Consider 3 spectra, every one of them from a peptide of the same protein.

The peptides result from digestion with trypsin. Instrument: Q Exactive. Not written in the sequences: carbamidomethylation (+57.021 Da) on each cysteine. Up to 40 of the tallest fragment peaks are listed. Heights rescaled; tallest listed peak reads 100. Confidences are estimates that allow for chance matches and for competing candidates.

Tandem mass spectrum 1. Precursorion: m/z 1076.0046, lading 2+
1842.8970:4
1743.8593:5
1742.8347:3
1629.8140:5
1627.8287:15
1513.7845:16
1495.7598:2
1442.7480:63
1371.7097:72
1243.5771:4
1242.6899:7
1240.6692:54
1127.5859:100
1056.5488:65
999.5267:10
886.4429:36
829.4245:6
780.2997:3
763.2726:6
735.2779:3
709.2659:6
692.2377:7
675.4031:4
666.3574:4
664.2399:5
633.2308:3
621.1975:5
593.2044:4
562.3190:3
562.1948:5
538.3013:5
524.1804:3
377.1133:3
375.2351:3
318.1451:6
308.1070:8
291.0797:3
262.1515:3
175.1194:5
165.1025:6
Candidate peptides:
1. FCTDNAAMIAGLGYQYLSR, very high
Assignments: 1127.5859 = y10, 1371.7097 = y12, 1056.5488 = y9, 1442.7480 = y13, 1240.6692 = y11, 886.4429 = y7, 1513.7845 = y14, 1627.8287 = y15, 999.5267 = y8, 308.1070 = b2, 692.2377 = b6-17, 763.2726 = b7-17, 829.4245 = y6, 709.2659 = b6, 538.3013 = y4, 175.1194 = y1, 621.1975 = b5-17, 666.3574 = y5, 524.1804 = b4, 262.1515 = y2, 780.2997 = b7, 377.1133 = internal CTD, 375.2351 = y3

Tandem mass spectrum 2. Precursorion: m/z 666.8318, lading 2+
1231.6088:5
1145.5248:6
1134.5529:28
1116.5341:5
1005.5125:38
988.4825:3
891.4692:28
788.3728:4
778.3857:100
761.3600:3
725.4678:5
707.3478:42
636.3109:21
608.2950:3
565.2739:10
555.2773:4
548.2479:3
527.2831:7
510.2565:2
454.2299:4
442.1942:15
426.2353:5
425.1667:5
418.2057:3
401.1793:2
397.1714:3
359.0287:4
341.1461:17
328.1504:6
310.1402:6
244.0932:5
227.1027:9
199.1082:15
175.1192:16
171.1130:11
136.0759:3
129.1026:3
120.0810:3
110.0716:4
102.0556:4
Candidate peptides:
1. TPENIAAAFQDR, very high
Assignments: 778.3857 = y7, 707.3478 = y6, 1005.5125 = y9, 1134.5529 = y10, 891.4692 = y8, 636.3109 = y5, 341.1461 = internal PEN, 175.1192 = y1, 442.1942 = b4, 199.1082 = b2, 171.1130 = a2, 565.2739 = y4, 227.1027 = internal PE, 527.2831 = a5, 328.1504 = b3, 310.1402 = b3-18, 244.0932 = internal EN, 425.1667 = b4-17, 1231.6088 = y11, 454.2299 = internal PENI, 555.2773 = b5, 102.0556 = immonium E, 988.4825 = y9-17, 761.3600 = y7-17, 418.2057 = y3, 120.0810 = immonium F, 548.2479 = y4-17, 401.1793 = y3-17

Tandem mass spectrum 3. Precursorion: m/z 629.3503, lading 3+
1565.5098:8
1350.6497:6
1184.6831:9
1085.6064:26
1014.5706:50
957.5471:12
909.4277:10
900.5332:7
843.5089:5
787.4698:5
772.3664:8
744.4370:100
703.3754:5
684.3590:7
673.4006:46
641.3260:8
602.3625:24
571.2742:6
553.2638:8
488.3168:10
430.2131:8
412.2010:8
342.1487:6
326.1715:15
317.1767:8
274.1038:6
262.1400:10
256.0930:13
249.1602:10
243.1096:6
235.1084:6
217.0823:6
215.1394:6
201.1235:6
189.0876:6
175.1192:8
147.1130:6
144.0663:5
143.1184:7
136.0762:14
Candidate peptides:
1. DTGLTTIVAGGGVAANSLLR, very high
Assignments: 744.4370 = y7, 1014.5706 = y11, 673.4006 = y6, 1085.6064 = y12, 602.3625 = y5, 256.0930 = b3-18, 957.5471 = y10, 488.3168 = y4, 1184.6831 = y13, 175.1192 = y1, 684.3590 = b7-18, 900.5332 = y9, 189.0876 = a2, 201.1235 = internal SL, 217.0823 = b2, 243.1096 = internal AGGG, 571.2742 = b6-18, 215.1394 = internal LT, 274.1038 = b3, 843.5089 = y8

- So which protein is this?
  tRNA N6-adenosine threonylcarbamoyltransferase (tsaD, A0A0B7GW34, Treponema phagedenis).

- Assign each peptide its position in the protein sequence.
  TPENIAAAFQDR (234-245), DTGLTTIVAGGGVAANSLLR (260-279), FCTDNAAMIAGLGYQYLSR (297-315).

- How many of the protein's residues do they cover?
  Residue count: 51 covered of 342 total (15%).